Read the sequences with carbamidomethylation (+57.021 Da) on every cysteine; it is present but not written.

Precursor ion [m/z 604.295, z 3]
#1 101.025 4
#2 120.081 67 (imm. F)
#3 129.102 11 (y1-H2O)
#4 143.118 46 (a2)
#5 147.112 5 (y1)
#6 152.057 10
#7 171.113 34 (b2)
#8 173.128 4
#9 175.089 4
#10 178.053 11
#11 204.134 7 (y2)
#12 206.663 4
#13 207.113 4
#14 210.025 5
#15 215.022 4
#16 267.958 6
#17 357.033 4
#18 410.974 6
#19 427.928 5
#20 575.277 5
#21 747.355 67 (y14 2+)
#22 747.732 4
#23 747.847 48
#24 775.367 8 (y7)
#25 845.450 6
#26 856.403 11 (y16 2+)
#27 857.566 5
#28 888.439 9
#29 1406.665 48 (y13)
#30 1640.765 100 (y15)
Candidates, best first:
  VAFSGGEFQLNADRDGK (prob. 99%)
Modifications: none
Formula: C78H119N23O27
Protein: Protein YdgA (ydgA, P77804)
Taxon: Escherichia coli
Stretches of unproven order: G5-L10, N11-D15

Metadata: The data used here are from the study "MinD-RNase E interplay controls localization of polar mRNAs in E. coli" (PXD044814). Biological source: Escherichia coli. The protease here was trypsin. Measured on Q Exactive Plus. The software merged each recognised isotope cluster into one peak at charge 1.